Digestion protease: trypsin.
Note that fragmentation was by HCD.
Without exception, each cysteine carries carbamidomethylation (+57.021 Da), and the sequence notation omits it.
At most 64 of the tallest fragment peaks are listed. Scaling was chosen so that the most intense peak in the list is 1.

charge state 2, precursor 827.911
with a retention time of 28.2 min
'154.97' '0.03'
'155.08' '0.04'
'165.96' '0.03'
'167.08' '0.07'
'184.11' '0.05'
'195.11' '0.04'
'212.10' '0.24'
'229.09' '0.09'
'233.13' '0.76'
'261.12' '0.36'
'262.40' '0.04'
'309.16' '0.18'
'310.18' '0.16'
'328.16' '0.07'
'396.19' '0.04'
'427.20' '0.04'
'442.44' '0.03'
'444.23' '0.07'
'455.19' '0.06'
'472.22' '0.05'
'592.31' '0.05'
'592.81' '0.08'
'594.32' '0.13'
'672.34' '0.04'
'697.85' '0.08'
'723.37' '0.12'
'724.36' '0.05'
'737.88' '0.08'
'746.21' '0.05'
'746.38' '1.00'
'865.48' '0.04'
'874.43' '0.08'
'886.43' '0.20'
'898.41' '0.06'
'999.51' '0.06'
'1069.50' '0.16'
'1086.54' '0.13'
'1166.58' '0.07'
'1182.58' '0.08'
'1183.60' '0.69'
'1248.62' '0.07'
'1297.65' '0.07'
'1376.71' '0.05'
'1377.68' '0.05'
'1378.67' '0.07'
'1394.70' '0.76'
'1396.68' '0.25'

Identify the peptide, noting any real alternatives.
YPPNPSLYEGNLYK [99%]

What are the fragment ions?
int(PN-CO) 184.11
int(PP) 195.11
int(PN) 212.10
a2 233.13
b2 261.12
int(PPN) 309.16
y2 310.18
int(PNPS) 396.19
b4-NH3 455.19
b4 472.22
y10 2+ 592.31
y5 594.32
int(PNPSLY) 672.34
y12 2+ 697.85
y6 723.37
y13-NH3 2+ 737.88
y13 2+ 746.38
y7 886.43
y8 999.51
y9-NH3 1069.50
y9 1086.54
y10-NH3 1166.58
y10 1183.60
y11 1297.65
y12-H2O 1376.71
y12-NH3 1377.68
y12 1394.70

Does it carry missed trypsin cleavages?
None present.

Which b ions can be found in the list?
b2 and b4.

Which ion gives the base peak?
That peak, m/z 746.38, is y13 2+: the last 13 residues (PPNPSLYEGNLYK), charge 2+.

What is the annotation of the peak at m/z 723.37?
At m/z 723.37: y6, corresponding to the last 6 residues (EGNLYK), charge 1+.